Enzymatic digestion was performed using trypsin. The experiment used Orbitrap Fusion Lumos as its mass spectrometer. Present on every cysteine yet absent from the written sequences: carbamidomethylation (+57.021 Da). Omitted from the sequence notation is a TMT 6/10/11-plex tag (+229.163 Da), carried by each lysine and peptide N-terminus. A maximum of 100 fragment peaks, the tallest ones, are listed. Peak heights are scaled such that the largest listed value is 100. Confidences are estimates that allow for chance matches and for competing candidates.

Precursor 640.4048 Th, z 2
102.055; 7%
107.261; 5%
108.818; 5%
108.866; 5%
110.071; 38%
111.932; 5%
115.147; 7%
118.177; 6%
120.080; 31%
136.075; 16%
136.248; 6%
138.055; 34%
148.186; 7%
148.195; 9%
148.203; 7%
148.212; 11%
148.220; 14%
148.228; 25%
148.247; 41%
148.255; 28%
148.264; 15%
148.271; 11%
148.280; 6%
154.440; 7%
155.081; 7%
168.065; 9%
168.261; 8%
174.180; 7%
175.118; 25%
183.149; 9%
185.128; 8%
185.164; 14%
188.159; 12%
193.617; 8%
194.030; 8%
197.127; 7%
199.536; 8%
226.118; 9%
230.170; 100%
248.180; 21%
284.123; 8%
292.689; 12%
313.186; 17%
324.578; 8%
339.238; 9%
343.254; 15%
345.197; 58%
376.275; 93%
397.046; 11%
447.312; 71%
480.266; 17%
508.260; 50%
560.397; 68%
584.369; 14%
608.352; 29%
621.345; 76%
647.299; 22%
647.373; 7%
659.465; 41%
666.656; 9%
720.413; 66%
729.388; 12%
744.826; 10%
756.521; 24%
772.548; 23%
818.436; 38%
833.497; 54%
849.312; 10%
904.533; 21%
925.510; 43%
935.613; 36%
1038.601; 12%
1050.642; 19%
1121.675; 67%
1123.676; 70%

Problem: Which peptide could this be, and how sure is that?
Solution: DYLVLAK
Reliability: 99%

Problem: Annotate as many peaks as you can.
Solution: 136.075: immonium Y, 230.170: whole tag, 345.197: b1, 376.275: y1, 447.312: y2, 480.266: a2, 508.260: b2, 560.397: y3, 621.345: b3, 659.465: y4, 720.413: b4, 772.548: y5, 833.497: b5, 904.533: b6, 935.613: y6